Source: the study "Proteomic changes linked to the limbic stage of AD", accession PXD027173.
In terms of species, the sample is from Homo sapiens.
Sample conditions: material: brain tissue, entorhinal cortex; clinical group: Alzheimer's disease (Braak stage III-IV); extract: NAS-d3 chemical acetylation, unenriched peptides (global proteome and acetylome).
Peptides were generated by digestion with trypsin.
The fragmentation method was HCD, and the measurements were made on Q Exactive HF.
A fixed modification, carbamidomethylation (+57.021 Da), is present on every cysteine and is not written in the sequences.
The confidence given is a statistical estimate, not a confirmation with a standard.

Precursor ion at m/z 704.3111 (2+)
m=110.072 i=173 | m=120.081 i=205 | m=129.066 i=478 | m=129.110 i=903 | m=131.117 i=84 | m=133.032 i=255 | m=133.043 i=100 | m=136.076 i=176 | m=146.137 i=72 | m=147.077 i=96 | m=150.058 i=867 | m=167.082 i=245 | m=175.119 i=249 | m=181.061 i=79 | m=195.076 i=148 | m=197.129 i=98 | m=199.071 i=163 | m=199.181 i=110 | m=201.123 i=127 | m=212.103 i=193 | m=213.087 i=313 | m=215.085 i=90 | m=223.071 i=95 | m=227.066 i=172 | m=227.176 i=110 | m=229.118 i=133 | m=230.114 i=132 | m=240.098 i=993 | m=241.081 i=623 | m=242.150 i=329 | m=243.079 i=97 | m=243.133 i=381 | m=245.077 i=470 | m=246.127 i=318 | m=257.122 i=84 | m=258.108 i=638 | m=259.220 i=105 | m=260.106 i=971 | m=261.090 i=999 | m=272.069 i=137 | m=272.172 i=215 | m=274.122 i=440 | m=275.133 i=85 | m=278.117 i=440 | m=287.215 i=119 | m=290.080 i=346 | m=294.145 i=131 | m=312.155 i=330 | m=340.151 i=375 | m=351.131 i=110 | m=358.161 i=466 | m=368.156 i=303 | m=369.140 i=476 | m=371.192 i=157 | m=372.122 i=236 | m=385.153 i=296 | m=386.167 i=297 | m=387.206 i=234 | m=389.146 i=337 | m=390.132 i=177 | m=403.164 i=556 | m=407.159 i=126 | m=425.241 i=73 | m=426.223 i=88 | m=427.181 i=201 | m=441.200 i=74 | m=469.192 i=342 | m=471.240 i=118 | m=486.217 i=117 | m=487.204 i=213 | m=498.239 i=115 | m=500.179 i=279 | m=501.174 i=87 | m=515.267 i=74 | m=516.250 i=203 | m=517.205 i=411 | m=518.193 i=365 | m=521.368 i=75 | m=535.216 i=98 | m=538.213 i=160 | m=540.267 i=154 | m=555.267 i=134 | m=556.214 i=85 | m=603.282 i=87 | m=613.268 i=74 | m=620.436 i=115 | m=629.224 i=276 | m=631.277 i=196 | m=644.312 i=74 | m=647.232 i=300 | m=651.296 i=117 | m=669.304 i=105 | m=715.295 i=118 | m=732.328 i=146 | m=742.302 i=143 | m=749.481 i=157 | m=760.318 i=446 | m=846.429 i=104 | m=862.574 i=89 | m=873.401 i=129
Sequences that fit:
#1 EDLECLIQEQM - 0.99
Formula: C57H94N14O23S2; Calculated monoisotopic mass: 1406.6058 Da; Precursor mass error: +1.3 ppm; Matched intensity: 44%; Organism: Homo sapiens; Stretches of unproven order: E1-D2
Identified fragments: 261.090 y2-NH3, 260.106 y2-H2O, 150.058 y1, 403.164 internal LEC, 245.077 b2, 358.161 b3, 760.318 b6, 278.117 y2, 517.205 y4-H2O, 340.151 b3-H2O, 518.193 y4-NH3, 469.192 b4-H2O, 389.146 y3-H2O, 368.156 internal QEQ-H2O, 647.232 b5, 386.167 internal QEQ, 385.153 internal LEC-H2O, 629.224 b5-H2O, 387.206 internal CLI, 487.204 b4, 516.250 internal LECL, 631.277 y5-NH3, 390.132 y3-NH3, 227.066 b2-H2O, 371.192 internal IQE, 732.328 a6, 742.302 b6-H2O, 873.401 b7, 407.159 y3, 133.043 imm(C(cam)), 535.216 y4, 515.267 internal CLIQ